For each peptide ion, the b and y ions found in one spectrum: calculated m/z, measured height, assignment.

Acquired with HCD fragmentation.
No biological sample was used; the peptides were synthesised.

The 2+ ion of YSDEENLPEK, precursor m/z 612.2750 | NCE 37
147.1128 = 12 = y1
251.1026 = 9 = b2
276.1554 = 8 = y2
366.1296 = 3 = b3
373.2082 = 100 = y3
486.2922 = 11 = y4
600.3351 = 7 = y5
729.3777 = 7 = y6
858.4203 = 6 = y7
973.4473 = 10 = y8
1060.4794 = 12 = y9

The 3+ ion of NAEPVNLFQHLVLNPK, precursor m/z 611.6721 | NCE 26
186.0873 = 29 = b2
244.1656 = 9 = y2
315.1299 = 24 = b3
358.2085 = 3 = y3
410.7556 = 1 = y7++
471.2926 = 3 = y4
548.3191 = 5 = y9++
570.3610 = 2 = y5
604.8611 = 2 = y10++
661.8826 = 12 = y11++
683.4450 = 2 = y6
711.4168 = 4 = y12++
759.9432 = 100 = y13++
820.5040 = 3 = y7
824.4645 = 16 = y14++
859.9830 = 3 = y15++
948.5625 = 3 = y8
1095.6310 = 3 = y9
1322.7579 = 1 = y11

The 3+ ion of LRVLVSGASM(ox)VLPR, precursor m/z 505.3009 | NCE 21
175.1190 = 7 = y1
270.1924 = 1 = b2
272.1717 = 79 = y2
291.2103 = 1 = b5++
316.1834 = 22 = y5++
334.7263 = 1 = b6++
359.6995 = 59 = y6++
363.2371 = 9 = b7++
385.2558 = 65 = y3
395.2180 = 8 = y7++
398.7556 = 14 = b8++
423.7287 = 7 = y8++
442.2716 = 12 = b9++
467.2448 = 15 = y9++
482.3449 = 11 = b4
484.3242 = 100 = y4
515.7893 = 34 = b10++
516.7789 = 8 = y10++
565.3235 = 35 = b11++
581.4133 = 27 = b5
621.8655 = 10 = b12++
631.3596 = 34 = y5
668.4454 = 12 = b6
718.3916 = 32 = y6
725.4669 = 25 = b7
789.4287 = 5 = y7
796.5040 = 60 = b8
846.4502 = 5 = y8
883.5359 = 15 = b9
933.4822 = 7 = y9
1030.5714 = 12 = b10
1129.6398 = 2 = b11

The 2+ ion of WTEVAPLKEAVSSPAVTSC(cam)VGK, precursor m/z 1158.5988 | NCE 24
288.1343 = 9 = b2
516.2453 = 18 = b4
550.2654 = 20 = y5
587.2824 = 29 = b5
651.3130 = 44 = y6
865.4613 = 100 = y17++
900.9799 = 37 = y18++
918.4713 = 47 = y9
925.5142 = 12 = b8
950.5140 = 18 = y19++
1005.5034 = 26 = y10
1015.0353 = 23 = y20++
1054.5568 = 20 = b9
1065.5592 = 13 = y21++
1092.5354 = 44 = y11
1125.5939 = 18 = b10
1191.6038 = 20 = y12
1224.6624 = 40 = b11
1262.6409 = 22 = y13
1311.6943 = 13 = b12
1391.6835 = 25 = y14
1398.7263 = 25 = b13
1519.7784 = 19 = y15
1665.8846 = 23 = b16
1729.9153 = 74 = y17
1800.9524 = 11 = y18

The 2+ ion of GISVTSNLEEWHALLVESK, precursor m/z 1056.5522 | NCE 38
147.1128 = 26 = y1
171.1128 = 70 = b2
234.1448 = 97 = y2
258.1448 = 100 = b3
357.2133 = 3 = b4
363.1874 = 45 = y3
458.2609 = 10 = b5
462.2558 = 46 = y4
575.3399 = 44 = y5
659.3359 = 2 = b7
688.4240 = 36 = y6
727.3879 = 3 = y12++
759.4611 = 49 = y7
772.4199 = 7 = b8
896.5200 = 46 = y8
1082.5994 = 25 = y9
1211.6418 = 15 = y10
1340.6844 = 16 = y11
1353.6433 = 7 = b12
1424.6804 = 10 = b13
1453.7686 = 10 = y12
1537.7645 = 3 = b14
1654.8435 = 3 = y14
1755.8912 = 2 = y15

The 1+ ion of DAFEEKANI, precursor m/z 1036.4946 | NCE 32
187.0713 = 14 = b2
246.1448 = 6 = y2
334.1397 = 64 = b3
445.2769 = 52 = y4
463.1823 = 61 = b4
574.3195 = 18 = y5
592.2249 = 43 = b5
703.3621 = 8 = y6
720.3199 = 13 = b6
791.3570 = 100 = b7
850.4305 = 4 = y7
905.4000 = 32 = b8

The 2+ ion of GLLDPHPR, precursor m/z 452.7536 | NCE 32
171.1128 = 15 = b2
175.1190 = 2 = y1
253.6453 = 26 = y4++
272.1717 = 16 = y2
284.1969 = 3 = b3
311.1588 = 3 = y5++
367.7008 = 3 = y6++
399.2238 = 1 = b4
409.2306 = 5 = y3
506.2834 = 100 = y4
621.3104 = 11 = y5
734.3944 = 9 = y6

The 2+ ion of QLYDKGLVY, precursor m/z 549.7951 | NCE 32
182.0812 = 100 = y1
242.1499 = 6 = b2
281.1496 = 19 = y2
405.2133 = 3 = b3
459.2582 = 2 = b8++
520.2402 = 2 = b4
579.3501 = 6 = y5
694.3770 = 7 = y6
705.3566 = 2 = b6
818.4407 = 7 = b7
857.4404 = 18 = y7
970.5244 = 2 = y8